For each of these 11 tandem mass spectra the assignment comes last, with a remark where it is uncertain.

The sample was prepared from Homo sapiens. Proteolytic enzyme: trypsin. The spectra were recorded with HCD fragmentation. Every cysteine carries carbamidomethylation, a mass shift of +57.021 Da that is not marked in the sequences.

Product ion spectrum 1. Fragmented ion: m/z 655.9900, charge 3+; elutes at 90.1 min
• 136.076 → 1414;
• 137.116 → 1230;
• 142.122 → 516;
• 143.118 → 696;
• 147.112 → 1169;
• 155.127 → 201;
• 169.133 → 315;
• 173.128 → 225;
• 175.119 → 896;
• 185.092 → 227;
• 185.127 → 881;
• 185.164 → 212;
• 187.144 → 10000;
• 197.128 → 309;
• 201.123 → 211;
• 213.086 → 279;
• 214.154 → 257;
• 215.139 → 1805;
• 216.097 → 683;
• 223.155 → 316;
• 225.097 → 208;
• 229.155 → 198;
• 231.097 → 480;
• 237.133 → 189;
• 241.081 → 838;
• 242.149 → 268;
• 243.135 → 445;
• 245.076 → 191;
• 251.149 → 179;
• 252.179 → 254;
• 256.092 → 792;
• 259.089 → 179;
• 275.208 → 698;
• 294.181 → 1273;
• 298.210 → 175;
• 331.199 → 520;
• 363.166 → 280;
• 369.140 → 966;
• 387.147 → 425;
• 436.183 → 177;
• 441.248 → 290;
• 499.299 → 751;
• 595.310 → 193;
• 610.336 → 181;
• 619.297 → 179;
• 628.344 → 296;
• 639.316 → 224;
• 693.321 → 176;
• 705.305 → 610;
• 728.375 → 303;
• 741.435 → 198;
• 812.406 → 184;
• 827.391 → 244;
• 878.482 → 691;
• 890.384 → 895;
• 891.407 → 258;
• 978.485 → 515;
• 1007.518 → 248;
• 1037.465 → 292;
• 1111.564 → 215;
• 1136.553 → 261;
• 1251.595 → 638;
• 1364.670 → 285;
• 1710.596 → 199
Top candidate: TIEEQLDEEHLESHKK as its M+1 isotope (probable, 90%)
Source protein: PALM2-AKAP2 fusion protein (PALM2AKAP2, Q9Y2D5)
Explained peaks:
  147.11 y1
  187.14 a2
  197.13 b2-H2O
  214.15 internal QL-CO
  215.14 b2
  223.16 internal HL-CO
  225.10 internal SH
  242.15 internal QL
  243.14 internal IE
  245.08 internal DE
  251.15 internal HL
  275.21 y2
  499.30 y4
  610.34 y5-H2O
  628.34 y5
  878.48 y7
  1007.52 y8
  1251.60 y10
  1364.67 y11

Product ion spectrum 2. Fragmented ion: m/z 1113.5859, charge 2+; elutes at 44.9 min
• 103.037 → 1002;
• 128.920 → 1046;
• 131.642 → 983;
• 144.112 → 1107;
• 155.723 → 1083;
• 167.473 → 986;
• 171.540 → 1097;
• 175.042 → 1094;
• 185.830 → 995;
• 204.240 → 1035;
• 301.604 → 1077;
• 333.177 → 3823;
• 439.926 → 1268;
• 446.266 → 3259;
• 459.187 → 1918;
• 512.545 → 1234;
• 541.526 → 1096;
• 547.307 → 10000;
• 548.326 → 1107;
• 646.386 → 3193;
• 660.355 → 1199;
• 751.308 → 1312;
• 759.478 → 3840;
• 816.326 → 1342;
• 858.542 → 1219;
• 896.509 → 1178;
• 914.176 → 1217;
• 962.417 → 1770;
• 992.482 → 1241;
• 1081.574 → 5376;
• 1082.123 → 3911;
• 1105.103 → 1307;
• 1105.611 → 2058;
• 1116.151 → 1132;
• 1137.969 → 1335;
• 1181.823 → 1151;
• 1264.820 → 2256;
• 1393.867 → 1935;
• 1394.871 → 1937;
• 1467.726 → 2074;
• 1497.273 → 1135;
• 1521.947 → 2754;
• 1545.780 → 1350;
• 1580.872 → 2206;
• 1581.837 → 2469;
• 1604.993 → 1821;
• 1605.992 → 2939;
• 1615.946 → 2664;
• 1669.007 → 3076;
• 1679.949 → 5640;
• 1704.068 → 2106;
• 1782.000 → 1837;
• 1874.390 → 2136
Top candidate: EGNGTVM(+15.99)GAEIRHVLVTLGEK (probable, 90%)
Source protein: Myosin light polypeptide 6 (MYL6, P60660)
Explained peaks:
  333.18 y3
  446.27 y4
  459.19 b5
  547.31 y5
  646.39 y6
  759.48 y7
  816.33 b9-NH3
  858.54 y8
  962.42 b10
  1467.73 b14

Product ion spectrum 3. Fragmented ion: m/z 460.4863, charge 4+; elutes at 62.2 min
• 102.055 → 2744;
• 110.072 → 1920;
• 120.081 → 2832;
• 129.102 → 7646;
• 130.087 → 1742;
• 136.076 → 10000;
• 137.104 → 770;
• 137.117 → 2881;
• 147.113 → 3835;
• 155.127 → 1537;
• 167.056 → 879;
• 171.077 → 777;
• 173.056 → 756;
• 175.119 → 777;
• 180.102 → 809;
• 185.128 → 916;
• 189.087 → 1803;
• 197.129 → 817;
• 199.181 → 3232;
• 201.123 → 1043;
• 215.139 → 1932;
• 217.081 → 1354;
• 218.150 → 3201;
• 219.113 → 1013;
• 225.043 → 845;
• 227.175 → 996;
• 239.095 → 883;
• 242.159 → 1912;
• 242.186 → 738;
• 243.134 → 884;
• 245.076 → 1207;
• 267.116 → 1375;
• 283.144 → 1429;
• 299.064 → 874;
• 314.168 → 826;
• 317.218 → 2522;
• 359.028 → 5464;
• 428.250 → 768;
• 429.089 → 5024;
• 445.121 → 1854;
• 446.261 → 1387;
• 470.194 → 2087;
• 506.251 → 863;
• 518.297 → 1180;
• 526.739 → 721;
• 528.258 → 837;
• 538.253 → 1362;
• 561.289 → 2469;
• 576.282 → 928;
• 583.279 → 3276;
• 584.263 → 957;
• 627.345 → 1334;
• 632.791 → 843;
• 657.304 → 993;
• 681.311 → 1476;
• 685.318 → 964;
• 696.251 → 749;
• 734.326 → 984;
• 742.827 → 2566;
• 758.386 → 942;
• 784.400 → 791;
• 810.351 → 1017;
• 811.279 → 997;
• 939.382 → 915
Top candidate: IIKDGEQHEDLN(+0.98)EVAK (confident, 99%)
Source protein: Apoptosis-inducing factor 1, mitochondrial (AIFM1, O95831)
Explained peaks:
  102.06 immonium E
  110.07 immonium H
  129.10 y1-H2O
  130.09 y1-NH3
  147.11 y1
  199.18 a2
  201.12 y2-NH3
  218.15 y2
  227.18 b2
  317.22 y3
  428.25 y4-H2O
  446.26 y4
  528.26 y9^2
  538.25 y14^3
  561.29 y5
  583.28 b10^2
  685.32 y12^2
  742.83 y13^2

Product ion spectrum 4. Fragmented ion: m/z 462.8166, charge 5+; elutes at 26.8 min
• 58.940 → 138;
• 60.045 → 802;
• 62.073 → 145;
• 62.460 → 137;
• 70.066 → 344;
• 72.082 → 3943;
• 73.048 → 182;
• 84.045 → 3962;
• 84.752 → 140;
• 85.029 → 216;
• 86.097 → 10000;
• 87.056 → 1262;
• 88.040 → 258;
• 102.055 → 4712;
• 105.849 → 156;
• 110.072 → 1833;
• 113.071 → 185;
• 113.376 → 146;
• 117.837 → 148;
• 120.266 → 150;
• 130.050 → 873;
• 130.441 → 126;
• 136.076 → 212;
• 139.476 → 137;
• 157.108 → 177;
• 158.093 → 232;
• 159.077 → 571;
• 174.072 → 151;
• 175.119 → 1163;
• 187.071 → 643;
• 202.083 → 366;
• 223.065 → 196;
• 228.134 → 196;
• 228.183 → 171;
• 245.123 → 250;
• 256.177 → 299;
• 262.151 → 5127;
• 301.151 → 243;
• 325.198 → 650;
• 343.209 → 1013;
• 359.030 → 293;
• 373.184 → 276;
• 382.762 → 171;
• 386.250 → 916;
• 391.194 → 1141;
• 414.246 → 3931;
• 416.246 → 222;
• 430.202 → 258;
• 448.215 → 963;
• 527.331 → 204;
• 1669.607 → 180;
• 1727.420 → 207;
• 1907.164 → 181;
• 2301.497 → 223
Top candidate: RVSALNSVHCEHVEDEGESR (probable, 90%)
Source protein: Acetyl-CoA carboxylase 1 (ACACA, Q13085)
Explained peaks:
  60.05 immonium S
  72.08 immonium V
  84.05 immonium E-H2O
  86.10 immonium L/I
  87.06 immonium N
  88.04 immonium D
  102.06 immonium E
  110.07 immonium H
  157.11 y1-H2O
  158.09 y1-NH3
  159.08 internal SA
  175.12 y1
  187.07 internal EG
  202.08 internal NS
  228.13 internal LN
  228.18 a2
  245.12 y2-NH3
  256.18 b2
  262.15 y2
  301.15 internal NSV
  325.20 b3-H2O
  343.21 b3
  373.18 y3-H2O
  386.25 a4
  391.19 y3
  414.25 b4
  430.20 y4-H2O
  448.22 y4
  527.33 b5

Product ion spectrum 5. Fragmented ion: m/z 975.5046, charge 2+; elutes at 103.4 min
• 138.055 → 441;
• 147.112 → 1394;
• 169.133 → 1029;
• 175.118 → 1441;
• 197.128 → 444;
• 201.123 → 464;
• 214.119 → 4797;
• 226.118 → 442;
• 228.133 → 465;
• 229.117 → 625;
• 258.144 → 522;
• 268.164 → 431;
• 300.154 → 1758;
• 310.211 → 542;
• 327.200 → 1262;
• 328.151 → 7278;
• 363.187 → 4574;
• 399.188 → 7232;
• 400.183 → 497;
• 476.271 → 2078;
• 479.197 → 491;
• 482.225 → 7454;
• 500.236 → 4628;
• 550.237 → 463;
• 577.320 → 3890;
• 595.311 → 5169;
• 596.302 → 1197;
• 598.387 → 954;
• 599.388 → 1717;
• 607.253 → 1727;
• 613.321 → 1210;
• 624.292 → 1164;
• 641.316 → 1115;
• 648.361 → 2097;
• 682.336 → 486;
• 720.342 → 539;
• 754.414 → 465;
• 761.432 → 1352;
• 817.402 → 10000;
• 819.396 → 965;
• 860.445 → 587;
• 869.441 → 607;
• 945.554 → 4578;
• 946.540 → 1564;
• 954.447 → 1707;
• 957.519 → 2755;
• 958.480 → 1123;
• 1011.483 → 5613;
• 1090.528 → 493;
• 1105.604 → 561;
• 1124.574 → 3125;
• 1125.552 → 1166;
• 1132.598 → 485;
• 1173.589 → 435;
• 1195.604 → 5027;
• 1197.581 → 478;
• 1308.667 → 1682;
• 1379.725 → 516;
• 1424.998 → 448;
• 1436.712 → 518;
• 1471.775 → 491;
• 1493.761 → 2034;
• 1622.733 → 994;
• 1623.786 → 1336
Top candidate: VNIEGGAIALGHPLGASGCR as its M+1 isotope (probable, 90%)
Source protein: Acetyl-CoA acetyltransferase, cytosolic (ACAT2, Q9BWD1)
Explained peaks:
  175.12 y1
  214.12 b2
  268.16 internal PLG
  300.15 internal IEG
  327.20 b3
  479.20 y4
  550.24 y5
  607.25 y6
  624.29 b7-NH3
  641.32 b7
  720.34 y7
  754.41 b8
  817.40 y8
  954.45 y9
  1011.48 y10
  1124.57 y11
  1132.60 b12
  1195.60 y12
  1308.67 y13
  1379.73 y14
  1493.76 y16

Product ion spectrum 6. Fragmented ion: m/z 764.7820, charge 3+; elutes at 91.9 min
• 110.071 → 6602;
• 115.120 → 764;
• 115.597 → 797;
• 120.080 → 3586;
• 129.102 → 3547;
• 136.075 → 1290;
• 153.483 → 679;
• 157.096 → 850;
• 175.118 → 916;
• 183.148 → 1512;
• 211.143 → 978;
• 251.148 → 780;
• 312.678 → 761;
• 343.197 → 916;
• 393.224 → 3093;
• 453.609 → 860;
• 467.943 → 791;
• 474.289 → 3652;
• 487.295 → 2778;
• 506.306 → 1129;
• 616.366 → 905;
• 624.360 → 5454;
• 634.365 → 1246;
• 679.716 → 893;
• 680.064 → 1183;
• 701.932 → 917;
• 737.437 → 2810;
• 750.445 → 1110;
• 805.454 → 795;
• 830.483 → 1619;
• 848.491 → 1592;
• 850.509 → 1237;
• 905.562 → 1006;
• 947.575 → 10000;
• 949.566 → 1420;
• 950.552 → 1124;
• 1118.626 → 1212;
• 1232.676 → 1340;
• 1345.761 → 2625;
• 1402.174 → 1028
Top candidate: (+43.01)-LVHLQTLVLNGNPLLHAQLR (confident, 99%)
Source protein: Protein flightless-1 homolog (FLII, Q13045)
Explained peaks:
  110.07 immonium H
  129.10 a1
  157.10 b1
  175.12 y1
  183.15 internal PL-CO
  211.14 internal PL
  251.15 internal HL
  312.68 y5^2
  343.20 internal LQT
  393.22 b3
  474.29 b8^2
  487.30 y4
  506.31 b4
  616.37 b11^2
  624.36 y5
  634.37 b5
  737.44 y6
  830.48 b7-H2O
  848.49 b7
  850.51 y7
  947.58 b8
  950.55 y17^2
  1118.63 y10
  1232.68 y11
  1345.76 b12

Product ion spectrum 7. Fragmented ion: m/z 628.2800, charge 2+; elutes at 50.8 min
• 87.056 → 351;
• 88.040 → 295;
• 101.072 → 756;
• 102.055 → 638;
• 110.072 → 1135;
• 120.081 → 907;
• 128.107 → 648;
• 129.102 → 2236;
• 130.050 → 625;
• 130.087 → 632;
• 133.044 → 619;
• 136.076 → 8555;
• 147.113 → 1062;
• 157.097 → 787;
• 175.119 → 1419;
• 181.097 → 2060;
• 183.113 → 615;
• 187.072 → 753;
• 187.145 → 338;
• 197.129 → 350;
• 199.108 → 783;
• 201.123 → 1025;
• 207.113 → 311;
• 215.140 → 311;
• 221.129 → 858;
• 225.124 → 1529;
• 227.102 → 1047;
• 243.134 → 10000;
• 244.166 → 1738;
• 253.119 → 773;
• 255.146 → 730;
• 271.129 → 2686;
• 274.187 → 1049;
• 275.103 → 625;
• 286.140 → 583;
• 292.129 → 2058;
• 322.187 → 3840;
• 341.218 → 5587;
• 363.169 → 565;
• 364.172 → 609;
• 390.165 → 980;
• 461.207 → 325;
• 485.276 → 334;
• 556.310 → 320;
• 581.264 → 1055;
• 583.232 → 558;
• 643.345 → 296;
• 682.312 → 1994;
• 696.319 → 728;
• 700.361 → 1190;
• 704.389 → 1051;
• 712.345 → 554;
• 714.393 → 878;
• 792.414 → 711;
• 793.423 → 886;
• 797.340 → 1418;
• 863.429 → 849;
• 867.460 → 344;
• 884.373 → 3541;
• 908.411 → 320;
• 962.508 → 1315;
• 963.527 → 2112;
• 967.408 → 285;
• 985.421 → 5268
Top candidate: (+42.01)-DITSDTSGDFR (probable, 90%)
Source protein: Annexin A1 (ANXA1, P04083)
Explained peaks:
  88.04 immonium D
  120.08 immonium F
  130.05 a1
  175.12 y1
  243.13 a2
  253.12 b2-H2O
  271.13 b2
  322.19 y2
  390.17 y7-H2O^2
  581.26 y5
  682.31 y6
  797.34 y7
  884.37 y8
  967.41 y9-H2O
  985.42 y9

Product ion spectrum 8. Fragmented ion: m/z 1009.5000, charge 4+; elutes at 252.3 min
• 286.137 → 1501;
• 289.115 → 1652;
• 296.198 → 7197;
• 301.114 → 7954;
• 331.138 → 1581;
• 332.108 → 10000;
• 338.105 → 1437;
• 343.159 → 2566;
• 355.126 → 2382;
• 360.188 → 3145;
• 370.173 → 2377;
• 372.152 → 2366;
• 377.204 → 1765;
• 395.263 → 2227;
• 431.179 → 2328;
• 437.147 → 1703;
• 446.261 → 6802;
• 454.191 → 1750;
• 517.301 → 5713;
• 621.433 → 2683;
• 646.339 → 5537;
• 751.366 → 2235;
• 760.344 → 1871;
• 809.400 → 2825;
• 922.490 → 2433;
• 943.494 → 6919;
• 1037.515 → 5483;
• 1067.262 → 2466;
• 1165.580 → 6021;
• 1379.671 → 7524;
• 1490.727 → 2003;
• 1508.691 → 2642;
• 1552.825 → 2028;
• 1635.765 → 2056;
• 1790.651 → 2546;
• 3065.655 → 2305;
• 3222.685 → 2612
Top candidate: (+43.01)-M(+15.99)LVVLLQGTREEDDVVSEDLVQQDVQDLYEAGELK (probable, 90%)
Source protein: Annexin A6 (ANXA6, P08133)
Explained peaks:
  332.11 internal SED
  343.16 internal QDV
  372.15 internal QQD
  431.18 internal VSED
  446.26 y4
  517.30 y5
  646.34 y6
  809.40 y7
  922.49 y8
  1037.52 y9
  1165.58 y10
  1379.67 y12
  1635.77 y14

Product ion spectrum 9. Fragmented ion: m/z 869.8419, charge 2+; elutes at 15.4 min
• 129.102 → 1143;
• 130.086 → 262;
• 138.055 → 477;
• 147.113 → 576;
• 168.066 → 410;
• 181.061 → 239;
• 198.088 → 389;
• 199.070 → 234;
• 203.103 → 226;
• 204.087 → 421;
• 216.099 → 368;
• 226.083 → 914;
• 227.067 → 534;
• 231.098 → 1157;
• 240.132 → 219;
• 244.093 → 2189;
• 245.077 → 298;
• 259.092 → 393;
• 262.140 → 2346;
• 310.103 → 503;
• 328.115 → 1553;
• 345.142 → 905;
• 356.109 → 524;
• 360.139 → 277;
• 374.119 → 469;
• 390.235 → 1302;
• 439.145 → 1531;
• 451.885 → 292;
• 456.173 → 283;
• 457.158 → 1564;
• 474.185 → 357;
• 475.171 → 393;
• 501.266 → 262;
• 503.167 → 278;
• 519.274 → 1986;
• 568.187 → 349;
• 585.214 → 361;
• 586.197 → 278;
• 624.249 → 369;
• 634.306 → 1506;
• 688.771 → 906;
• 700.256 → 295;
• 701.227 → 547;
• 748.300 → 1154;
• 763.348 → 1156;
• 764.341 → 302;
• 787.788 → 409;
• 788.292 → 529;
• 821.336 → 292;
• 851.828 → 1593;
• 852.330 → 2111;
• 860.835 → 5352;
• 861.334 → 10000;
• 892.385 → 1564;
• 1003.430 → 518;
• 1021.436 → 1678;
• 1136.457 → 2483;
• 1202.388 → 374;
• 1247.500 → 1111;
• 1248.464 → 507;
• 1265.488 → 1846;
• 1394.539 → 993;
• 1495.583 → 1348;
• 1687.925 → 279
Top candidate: QDTEEDEEEDEKDK (confident, 99%)
Source protein: Nuclear migration protein nudC (NUDC, Q9Y266)
Explained peaks:
  129.10 y1-H2O
  130.09 y1-NH3
  147.11 y1
  203.10 internal TE-CO
  216.10 a2
  226.08 b2-H2O
  227.07 b2-NH3
  231.10 internal TE
  244.09 b2
  245.08 internal ED
  259.09 internal EE
  262.14 y2
  328.12 b3-NH3
  345.14 b3
  356.11 internal EED-H2O
  360.14 internal TEE
  374.12 internal EED
  390.24 y3
  456.17 b4-H2O
  457.16 b4-NH3
  474.19 b4
  501.27 y4-H2O
  519.27 y4
  585.21 b5-H2O
  586.20 b5-NH3
  624.25 y10-H2O^2
  634.31 y5
  688.77 y11-H2O^2
  701.23 b6-NH3
  748.30 y12^2
  763.35 y6
  787.79 b13-H2O^2
  788.29 b13-H2O^2 13C
  860.84 precursor-H2O^2
  861.33 precursor-NH3^2
  892.39 y7
  1003.43 y8-H2O
  1021.44 y8
  1136.46 y9
  1202.39 b10-H2O
  1247.50 y10-H2O
  1248.46 y10-NH3
  1265.49 y10
  1394.54 y11
  1495.58 y12

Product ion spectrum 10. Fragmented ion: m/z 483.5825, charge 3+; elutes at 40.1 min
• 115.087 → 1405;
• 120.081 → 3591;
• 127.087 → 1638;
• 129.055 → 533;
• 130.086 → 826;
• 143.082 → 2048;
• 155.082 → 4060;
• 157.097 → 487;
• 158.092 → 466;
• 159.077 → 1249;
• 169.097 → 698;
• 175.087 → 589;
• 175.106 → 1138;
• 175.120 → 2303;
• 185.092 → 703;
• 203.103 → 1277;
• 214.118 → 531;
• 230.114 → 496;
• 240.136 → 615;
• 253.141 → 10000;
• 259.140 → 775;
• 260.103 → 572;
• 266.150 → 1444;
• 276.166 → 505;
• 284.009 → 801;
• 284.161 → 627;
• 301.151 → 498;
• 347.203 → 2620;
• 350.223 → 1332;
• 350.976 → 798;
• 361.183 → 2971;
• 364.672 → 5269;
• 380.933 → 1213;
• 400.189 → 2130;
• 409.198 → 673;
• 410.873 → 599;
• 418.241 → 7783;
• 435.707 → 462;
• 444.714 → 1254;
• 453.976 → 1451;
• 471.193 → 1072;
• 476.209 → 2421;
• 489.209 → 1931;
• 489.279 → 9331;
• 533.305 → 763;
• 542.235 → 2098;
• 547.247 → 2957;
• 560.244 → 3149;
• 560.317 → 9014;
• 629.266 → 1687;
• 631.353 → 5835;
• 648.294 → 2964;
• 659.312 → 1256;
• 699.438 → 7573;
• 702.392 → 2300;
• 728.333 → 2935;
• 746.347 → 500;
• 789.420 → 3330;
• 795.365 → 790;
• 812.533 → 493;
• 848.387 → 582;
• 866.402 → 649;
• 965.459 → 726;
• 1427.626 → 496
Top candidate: SSSIQ(+0.98)RSAAAAAATR (possible, 50%); SSSIQRSAAAAAATR as its M+1 isotope (unlikely, 20%); SSSIQR(+0.98)SAAAAAATR (unlikely, 15%)
Source protein: Heterogeneous nuclear ribonucleoprotein D-like (HNRNPDL, O14979)
Explained peaks (top candidate):
  158.09 y1-NH3
  175.12 y1
  214.12 internal AAA
  230.11 internal SAA
  259.14 y2-NH3
  276.17 y2
  301.15 internal SAAA
  347.20 y3
  418.24 y4
  489.28 y5
  560.32 y6
  631.35 y7
  702.39 y8
  789.42 y9

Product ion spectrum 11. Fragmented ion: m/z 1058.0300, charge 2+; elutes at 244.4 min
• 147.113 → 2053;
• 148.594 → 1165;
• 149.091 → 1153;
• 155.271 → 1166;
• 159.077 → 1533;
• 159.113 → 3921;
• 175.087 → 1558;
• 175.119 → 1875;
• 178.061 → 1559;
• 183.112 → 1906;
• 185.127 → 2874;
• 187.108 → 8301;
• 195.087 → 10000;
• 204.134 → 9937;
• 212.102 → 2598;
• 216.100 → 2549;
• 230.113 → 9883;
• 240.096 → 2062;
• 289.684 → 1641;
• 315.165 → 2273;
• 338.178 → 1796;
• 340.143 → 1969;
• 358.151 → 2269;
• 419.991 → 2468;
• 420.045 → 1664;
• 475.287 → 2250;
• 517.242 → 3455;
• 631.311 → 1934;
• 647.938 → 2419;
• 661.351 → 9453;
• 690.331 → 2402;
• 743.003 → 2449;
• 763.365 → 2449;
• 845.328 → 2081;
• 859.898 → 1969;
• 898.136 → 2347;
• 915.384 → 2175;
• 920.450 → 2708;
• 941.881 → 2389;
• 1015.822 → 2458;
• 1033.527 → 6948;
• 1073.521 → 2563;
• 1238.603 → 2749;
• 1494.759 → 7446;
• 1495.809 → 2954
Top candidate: SVTQGFSFNILCVGETGIGK as its M+1 isotope (likely, 80%); SVTQ(+0.98)GFSFNILCVGETGIGK (unlikely, 5%)
Either deamidation, or the instrument picked a heavier isotope.
Source protein: Septin-8 (SEPTIN8, Q92599)
Explained peaks (top candidate):
  147.11 y1
  159.11 a2
  187.11 b2
  204.13 y2
  475.29 y5
  661.35 y7
  920.45 y9
  1033.53 y10
  1494.76 y14